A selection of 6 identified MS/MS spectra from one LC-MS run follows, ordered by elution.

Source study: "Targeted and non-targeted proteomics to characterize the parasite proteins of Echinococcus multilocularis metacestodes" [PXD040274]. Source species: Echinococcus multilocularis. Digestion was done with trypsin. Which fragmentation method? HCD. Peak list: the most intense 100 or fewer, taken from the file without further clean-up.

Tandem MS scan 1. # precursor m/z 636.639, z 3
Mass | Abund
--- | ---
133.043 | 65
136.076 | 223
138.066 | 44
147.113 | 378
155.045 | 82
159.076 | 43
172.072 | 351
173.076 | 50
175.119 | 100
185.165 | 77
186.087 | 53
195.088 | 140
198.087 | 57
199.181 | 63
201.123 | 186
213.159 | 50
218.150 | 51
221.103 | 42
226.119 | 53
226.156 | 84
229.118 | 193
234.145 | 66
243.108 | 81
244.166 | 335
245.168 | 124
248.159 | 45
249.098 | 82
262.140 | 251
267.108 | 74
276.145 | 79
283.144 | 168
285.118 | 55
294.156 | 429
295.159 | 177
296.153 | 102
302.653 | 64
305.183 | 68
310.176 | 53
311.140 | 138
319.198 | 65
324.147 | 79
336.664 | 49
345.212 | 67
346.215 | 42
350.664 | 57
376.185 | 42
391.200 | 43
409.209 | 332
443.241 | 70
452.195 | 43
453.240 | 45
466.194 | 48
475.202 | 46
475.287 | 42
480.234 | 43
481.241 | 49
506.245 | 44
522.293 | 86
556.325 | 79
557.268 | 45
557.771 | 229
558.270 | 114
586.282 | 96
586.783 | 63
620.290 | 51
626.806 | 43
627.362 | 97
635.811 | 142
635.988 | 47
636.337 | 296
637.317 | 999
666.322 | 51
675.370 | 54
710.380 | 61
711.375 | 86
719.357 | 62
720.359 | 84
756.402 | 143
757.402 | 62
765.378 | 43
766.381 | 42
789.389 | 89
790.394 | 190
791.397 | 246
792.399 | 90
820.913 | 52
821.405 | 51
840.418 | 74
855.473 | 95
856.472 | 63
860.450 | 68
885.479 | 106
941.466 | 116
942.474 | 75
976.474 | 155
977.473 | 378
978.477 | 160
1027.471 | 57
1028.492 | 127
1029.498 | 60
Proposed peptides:
1. ESAHGVHAC[+57.0215]VNAAEGIASK (secure)
Precursor neutral mass: 1906.895 Da; Order not fixed by the main ion series: E1-C9, N11-A12, A13-E14, G15-I16
Identified fragments:
ion	m/z
imm C(cam)	133.043
y1	147.113
y4-NH3++	201.123
y2	234.145
y6-NH3++	294.156
y3	305.183
b7-H2O++	350.664
b9-H2O++	466.194
b9++	475.202
y5	475.287
y7	675.370
y9	860.450

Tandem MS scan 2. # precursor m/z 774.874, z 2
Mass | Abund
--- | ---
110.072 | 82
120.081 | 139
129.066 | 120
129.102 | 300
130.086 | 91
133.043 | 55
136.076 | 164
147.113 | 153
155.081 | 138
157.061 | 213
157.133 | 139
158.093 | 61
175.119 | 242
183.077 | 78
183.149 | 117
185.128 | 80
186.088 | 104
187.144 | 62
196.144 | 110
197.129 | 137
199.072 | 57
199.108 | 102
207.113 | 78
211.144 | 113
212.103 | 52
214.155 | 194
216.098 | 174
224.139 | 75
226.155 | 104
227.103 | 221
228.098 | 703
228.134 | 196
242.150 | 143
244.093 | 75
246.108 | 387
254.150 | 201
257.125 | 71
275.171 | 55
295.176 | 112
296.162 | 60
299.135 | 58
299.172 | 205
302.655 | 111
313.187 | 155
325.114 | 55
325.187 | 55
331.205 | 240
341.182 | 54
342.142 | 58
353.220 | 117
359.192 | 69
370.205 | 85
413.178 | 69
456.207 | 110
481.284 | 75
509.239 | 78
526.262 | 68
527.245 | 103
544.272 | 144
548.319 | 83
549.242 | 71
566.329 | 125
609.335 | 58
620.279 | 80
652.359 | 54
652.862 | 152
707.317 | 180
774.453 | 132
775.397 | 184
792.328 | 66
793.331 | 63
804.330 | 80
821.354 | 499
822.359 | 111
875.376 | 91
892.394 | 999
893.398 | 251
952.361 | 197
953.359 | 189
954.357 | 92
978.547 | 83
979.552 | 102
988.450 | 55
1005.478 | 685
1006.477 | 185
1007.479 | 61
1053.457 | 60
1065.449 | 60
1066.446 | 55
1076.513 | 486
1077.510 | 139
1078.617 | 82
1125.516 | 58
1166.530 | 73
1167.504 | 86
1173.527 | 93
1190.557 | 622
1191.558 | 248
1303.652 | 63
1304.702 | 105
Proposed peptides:
1. SSAINALANSC[+57.0215]EGVR (secure)
Precursor neutral mass: 1547.733 Da; Order not fixed by the main ion series: S1-A3, C11-E12, G13-V14
Identified fragments:
ion	m/z
imm C(cam)	133.043
b2-H2O	157.061
internal-AI-CO	157.133
y1-NH3	158.093
y1	175.119
internal-AI	185.128
internal-NA	186.088
b3-H2O	228.098
internal-IN	228.134
b3	246.108
internal-AIN	299.172
y3	331.205
b4-H2O	341.182
b4	359.192
internal-AINA	370.205
b5-NH3	456.207
b6-H2O	526.262
b6-NH3	527.245
b6	544.272
y5	620.279
y6	707.317
y7-NH3	804.330
y7	821.354
y7 iso1	822.359
y8-NH3	875.376
y8	892.394
y8 iso1	893.398
y9-NH3	988.450
y9	1005.478
y9 iso1	1006.477
y9 iso2	1007.479
y10	1076.513
y10 iso1	1077.510
y11-NH3	1173.527
y11	1190.557
y11 iso1	1191.558
y12	1303.652

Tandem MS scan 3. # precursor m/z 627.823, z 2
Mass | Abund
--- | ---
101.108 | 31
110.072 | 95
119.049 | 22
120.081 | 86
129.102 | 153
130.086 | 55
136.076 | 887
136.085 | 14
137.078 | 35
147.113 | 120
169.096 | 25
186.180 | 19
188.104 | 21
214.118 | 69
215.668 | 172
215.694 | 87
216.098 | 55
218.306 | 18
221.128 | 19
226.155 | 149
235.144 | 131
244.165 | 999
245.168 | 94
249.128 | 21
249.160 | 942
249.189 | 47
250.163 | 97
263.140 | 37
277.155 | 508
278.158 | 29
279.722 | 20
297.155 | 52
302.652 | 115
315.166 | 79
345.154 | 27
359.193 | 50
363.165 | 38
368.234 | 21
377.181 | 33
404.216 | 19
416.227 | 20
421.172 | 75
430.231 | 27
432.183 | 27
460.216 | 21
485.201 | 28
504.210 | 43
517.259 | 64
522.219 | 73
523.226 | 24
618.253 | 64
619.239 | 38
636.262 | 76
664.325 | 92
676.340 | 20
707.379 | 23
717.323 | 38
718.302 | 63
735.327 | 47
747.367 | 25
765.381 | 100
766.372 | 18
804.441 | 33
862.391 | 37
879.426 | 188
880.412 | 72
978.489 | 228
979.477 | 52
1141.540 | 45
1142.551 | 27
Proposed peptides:
1. IYVNTFSADPK (secure)
Precursor neutral mass: 1253.631 Da; Order not fixed by the main ion series: none
Identified fragments:
ion	m/z
imm K	101.108
imm F	120.081
y1-H2O	129.102
y1-NH3	130.086
imm Y	136.076
imm Y iso1	137.078
y1	147.113
internal-NT-CO	188.104
internal-VN	214.118
internal-NT	216.098
y2-H2O	226.155
internal-YV-CO	235.144
y2	244.165
y2 iso1	245.168
a2	249.160
a2 iso1	250.163
internal-YV	263.140
b2	277.155
b2 iso1	278.158
internal-VNT-H2O	297.155
internal-VNT	315.166
internal-NTF-H2O	345.154
y3	359.193
internal-NTF	363.165
internal-YVN	377.181
internal-FSAD	421.172
y4	430.231
y5	517.259
y6	664.325
y7-H2O	747.367
y7	765.381
y8-NH3	862.391
y8	879.426
y9	978.489
y10	1141.540
y10 iso1	1142.551

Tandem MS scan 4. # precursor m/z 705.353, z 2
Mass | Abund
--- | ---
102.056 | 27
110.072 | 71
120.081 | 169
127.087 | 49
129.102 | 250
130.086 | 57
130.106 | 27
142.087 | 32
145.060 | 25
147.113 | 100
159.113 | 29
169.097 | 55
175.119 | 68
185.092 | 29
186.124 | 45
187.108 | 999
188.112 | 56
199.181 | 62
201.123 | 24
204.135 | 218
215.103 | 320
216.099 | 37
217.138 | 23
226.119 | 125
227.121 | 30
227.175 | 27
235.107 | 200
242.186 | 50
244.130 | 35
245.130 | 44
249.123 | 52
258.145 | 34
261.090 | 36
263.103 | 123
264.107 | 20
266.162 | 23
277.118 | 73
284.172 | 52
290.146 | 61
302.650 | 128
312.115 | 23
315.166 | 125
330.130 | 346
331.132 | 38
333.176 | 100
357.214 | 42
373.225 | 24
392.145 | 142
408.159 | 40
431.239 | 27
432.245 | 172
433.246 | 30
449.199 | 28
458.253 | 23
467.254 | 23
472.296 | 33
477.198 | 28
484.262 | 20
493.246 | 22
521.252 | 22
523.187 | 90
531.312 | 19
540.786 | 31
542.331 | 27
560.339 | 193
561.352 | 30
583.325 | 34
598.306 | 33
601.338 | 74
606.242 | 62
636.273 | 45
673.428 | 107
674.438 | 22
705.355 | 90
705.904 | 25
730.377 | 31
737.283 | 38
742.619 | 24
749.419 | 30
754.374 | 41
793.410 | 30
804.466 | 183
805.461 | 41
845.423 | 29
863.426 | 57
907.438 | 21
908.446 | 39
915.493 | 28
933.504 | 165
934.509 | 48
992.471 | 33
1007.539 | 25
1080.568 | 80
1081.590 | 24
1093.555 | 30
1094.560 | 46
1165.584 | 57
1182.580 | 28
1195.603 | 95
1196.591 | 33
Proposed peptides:
1. DVDFEMIKVEGK (secure)
Precursor neutral mass: 1408.691 Da; Order not fixed by the main ion series: D1-V2
Identified fragments:
ion	m/z
imm E	102.056
imm F	120.081
y1-H2O	129.102
y1-NH3	130.086
y1-H2O iso1	130.106
y1	147.113
y2-H2O	186.124
a2	187.108
a2 iso1	188.112
y2	204.135
b2	215.103
internal-MI-CO	217.138
internal-DF-CO	235.107
internal-IK	242.186
internal-MI	245.130
internal-FE-CO	249.123
internal-EM	261.090
internal-DF	263.103
internal-DF iso1	264.107
internal-FE	277.118
b3-H2O	312.115
y3-H2O	315.166
b3	330.130
b3 iso1	331.132
y3	333.176
internal-KVE	357.214
internal-MIK	373.225
internal-DFE	392.145
internal-FEM	408.159
y4	432.245
y4 iso1	433.246
y8-H2O++	458.253
y8++	467.254
internal-MIKV	472.296
b4	477.198
internal-DFEM	523.187
y9++	540.786
y5-H2O	542.331
y5	560.339
y10++	598.306
b5	606.242
y6	673.428
parent++	705.355
b6	737.283
y7	804.466
y8-H2O	915.493
y8	933.504
y8 iso1	934.509
y9	1080.568
y10	1195.603

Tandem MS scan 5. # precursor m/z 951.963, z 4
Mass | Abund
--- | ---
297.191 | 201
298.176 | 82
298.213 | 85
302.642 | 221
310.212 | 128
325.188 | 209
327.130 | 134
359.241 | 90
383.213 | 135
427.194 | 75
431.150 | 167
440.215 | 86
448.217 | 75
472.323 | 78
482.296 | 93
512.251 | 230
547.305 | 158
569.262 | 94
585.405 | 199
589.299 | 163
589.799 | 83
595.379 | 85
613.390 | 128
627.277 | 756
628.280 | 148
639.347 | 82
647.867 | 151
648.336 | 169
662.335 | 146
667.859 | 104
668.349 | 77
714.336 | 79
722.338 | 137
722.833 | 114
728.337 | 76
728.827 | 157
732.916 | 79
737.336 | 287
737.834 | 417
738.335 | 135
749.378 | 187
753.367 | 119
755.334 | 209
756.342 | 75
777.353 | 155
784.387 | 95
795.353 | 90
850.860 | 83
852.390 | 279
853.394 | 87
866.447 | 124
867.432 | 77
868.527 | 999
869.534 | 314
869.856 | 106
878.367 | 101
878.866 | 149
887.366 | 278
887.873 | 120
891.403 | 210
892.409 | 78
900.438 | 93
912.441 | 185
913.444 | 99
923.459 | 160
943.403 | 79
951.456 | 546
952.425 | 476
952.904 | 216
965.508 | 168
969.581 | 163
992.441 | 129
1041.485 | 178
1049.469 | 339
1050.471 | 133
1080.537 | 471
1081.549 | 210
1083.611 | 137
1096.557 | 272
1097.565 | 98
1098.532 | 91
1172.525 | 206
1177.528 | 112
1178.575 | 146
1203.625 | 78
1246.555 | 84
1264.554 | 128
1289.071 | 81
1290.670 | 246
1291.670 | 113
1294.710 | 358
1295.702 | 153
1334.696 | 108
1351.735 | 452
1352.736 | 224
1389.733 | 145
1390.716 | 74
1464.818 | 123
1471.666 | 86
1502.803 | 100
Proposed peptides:
1. QTDPPTVPIC[+57.0215]HLYPNKDFPLGEIMEYTSLTDGR (probable)
Precursor neutral mass: 3803.823 Da; Order not fixed by the main ion series: Q1-N15, K16-L20, G21-I23, S28-L29, T30-R33
Identified fragments:
ion	m/z
b3-H2O	327.130
y4	448.217
y9-H2O++	512.251
y6	648.336
b7-NH3	722.338
y7	749.378
b13-NH3++	753.367
b15++	867.432
y8	912.441
y8 iso1	913.444
y9	1041.485
y10	1172.525
y13	1471.666

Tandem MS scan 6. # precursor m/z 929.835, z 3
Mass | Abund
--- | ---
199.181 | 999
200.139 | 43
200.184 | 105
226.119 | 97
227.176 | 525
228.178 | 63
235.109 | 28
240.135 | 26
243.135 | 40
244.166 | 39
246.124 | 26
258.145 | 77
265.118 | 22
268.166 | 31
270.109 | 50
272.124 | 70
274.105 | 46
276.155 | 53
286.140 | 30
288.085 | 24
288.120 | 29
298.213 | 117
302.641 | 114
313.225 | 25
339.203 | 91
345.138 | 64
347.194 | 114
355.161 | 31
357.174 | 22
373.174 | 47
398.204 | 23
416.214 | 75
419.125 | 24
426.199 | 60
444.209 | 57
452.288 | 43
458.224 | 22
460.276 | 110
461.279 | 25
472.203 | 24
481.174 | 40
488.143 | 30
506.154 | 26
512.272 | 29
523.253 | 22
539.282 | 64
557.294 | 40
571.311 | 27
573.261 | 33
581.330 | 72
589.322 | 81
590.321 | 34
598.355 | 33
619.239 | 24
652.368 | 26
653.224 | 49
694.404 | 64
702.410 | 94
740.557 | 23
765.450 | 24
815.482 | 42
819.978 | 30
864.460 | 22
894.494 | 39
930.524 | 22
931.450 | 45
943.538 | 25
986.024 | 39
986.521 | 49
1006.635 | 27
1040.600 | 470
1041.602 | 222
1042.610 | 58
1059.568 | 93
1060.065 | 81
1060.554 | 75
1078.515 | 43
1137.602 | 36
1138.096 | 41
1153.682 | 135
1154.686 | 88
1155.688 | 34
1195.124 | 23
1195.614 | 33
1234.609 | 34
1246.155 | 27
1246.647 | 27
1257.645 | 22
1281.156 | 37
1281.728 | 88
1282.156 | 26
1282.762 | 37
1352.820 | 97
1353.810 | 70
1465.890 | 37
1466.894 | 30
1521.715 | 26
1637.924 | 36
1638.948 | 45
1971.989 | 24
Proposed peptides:
1. LIATDGVFSMDGDIAKLPQILELAEK (secure)
Precursor neutral mass: 2786.483 Da; Order not fixed by the main ion series: S9-D11, G12-D13, A15-K16, E25-K26
Identified fragments:
ion	m/z
a2	199.181
internal-AK	200.139
a2 iso1	200.184
internal-PQ	226.119
b2	227.176
b2 iso1	228.178
internal-FS	235.109
internal-LE	243.135
y2-H2O	258.145
internal-ATD-H2O	270.109
internal-DGV	272.124
internal-TDG	274.105
y2	276.155
internal-GDI	286.140
internal-DGD	288.085
internal-ATD	288.120
b3	298.213
internal-IAK	313.225
internal-LPQ	339.203
internal-ATDG	345.138
y3	347.194
internal-TDGV	373.174
internal-MDGD	419.125
internal-LPQI	452.288
y4	460.276
y4 iso1	461.279
internal-FSMD	481.174
b6	571.311
internal-PQILE	581.330
y5	589.322
y5 iso1	590.321
b7-H2O	652.368
y6	702.410
y7	815.482
y8	943.538
y18++	986.024
y18++ iso1	986.521
y9	1040.600
y9 iso1	1041.602
y9 iso2	1042.610
y19++	1059.568
y19++ iso1	1060.065
y21++	1137.602
y21++ iso1	1138.096
y10	1153.682
y10 iso1	1154.686
y10 iso2	1155.688
y22++	1195.124
y24++	1281.156
y12	1352.820
y13	1465.890
y13 iso1	1466.894
y15	1637.924